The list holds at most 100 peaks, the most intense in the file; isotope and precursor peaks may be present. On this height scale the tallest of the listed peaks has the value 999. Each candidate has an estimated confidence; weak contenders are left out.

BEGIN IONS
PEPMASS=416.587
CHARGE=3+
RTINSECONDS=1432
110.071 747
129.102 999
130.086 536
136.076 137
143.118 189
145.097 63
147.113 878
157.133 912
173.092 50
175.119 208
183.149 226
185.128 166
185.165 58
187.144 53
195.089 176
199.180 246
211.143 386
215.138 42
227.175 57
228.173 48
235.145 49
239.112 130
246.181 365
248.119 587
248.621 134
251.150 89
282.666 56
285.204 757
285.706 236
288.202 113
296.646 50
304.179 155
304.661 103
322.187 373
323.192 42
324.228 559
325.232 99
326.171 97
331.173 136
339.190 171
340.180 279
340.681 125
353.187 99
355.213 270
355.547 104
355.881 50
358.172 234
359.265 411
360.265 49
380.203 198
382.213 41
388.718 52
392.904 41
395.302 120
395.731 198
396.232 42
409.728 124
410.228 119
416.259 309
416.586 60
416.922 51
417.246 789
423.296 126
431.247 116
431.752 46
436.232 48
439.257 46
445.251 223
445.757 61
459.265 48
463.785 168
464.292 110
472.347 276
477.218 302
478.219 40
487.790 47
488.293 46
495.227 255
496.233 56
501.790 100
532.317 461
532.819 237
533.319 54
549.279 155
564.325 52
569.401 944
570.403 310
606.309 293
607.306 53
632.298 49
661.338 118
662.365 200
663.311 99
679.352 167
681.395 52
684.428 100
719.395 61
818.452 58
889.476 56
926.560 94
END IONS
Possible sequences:
1. ALHGGKDPLLVK	0.99
Mods: none
Molecular formula: C57H98N16O15
Calculated mass: 1246.7398 Da
Matched intensity: 69%
Cleavages seen: 9 of 11
Residues whose order the peaks leave open: A1-L2
Fragment ions: 147.11 y1, 246.18 y2, 359.27 y3, 472.35 y4, 569.40 y5, 285.20 y5²⁺, 684.43 y6, 926.56 y9, 463.79 y9²⁺, 532.32 y10²⁺, 355.21 y10³⁺, 185.13 b2, 322.19 b3, 436.23 b5, 564.33 b6, 282.67 b6²⁺, 679.35 b7, 340.18 b7²⁺, 445.25 b9²⁺, 501.79 b10²⁺, 129.10 y1-H2O, 130.09 y1-NH3, 228.17 y2-H2O, 304.18 b3-H2O, 661.34 b7-H2O, 331.17 b7-H2O²⁺, 157.13 a2, 416.59 p³⁺, 183.15 int(PL-CO), 195.09 int(HG), 199.18 int(LL-CO), 211.14 int(PL), 227.18 int(LL), 251.15 int(LH), 324.23 int(PLL), 326.17 int(DPL), 358.17 int(GGKD), 380.20 int(HGGK), 423.30 int(PLLV), 439.26 int(DPLL), 110.07 imm. H, 285.71 y5²⁺ M+1, 323.19 b3 M+1, 325.23 int(PLL) M+1, 340.68 b7²⁺ M+1, 355.55 y10³⁺ M+1, 355.88 y10³⁺ M+2, 360.27 y3 M+1, 416.92 p³⁺ M+1, 445.76 b9²⁺ M+1, 532.82 y10²⁺ M+1, 533.32 y10²⁺ M+2, 570.40 y5 M+1

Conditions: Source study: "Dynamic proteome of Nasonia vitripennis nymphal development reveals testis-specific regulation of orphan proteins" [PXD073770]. Sample origin: Nasonia vitripennis. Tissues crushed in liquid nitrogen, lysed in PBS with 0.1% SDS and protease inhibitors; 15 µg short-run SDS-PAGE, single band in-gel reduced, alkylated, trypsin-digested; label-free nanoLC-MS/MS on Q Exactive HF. Proteins were subjected to digestion with trypsin. Data acquired on Q Exactive HF.